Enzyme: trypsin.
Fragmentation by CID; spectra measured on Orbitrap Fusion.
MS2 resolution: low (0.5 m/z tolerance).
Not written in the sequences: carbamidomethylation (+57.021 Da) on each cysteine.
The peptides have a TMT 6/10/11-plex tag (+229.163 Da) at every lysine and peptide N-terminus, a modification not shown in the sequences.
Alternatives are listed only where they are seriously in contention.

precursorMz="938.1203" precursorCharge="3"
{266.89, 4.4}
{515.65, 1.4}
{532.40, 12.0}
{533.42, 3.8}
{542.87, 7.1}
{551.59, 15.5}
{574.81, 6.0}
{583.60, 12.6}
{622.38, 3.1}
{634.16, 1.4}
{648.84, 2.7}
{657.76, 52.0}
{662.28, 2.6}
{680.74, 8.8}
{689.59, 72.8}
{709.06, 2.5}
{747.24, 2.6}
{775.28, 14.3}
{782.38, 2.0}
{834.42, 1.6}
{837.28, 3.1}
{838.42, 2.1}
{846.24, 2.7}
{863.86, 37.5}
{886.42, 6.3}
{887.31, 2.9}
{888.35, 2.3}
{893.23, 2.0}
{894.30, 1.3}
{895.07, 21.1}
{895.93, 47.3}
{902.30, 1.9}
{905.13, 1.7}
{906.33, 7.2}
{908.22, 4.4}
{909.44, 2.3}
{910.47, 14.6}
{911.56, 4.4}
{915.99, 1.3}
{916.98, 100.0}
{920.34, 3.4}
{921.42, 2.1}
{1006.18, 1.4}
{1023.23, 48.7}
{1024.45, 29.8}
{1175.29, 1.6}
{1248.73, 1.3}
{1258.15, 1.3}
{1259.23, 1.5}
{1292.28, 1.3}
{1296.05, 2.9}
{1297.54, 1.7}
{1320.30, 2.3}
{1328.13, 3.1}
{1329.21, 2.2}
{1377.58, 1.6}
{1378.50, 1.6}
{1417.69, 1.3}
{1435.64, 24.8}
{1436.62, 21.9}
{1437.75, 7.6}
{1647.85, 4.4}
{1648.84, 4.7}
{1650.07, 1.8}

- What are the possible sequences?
  SFSASQADPLSDPDQM[Oxidation]NEDKR (confidence 99%)

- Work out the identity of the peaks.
  - y2(2+), 266.89
- y2, 532.40
- y2 isotope, 533.42
- y7(2+), 583.60
- b4, 622.38
- y9(2+), 689.59
- y10(2+), 747.24
- b6, 837.28
- b6 isotope, 838.42
- y13-H2O(2+), 886.42
- y13(2+), 895.93
- b8, 1023.23
- b12, 1435.64
- b12 isotope, 1436.62
- b14, 1647.85
- b14 isotope, 1648.84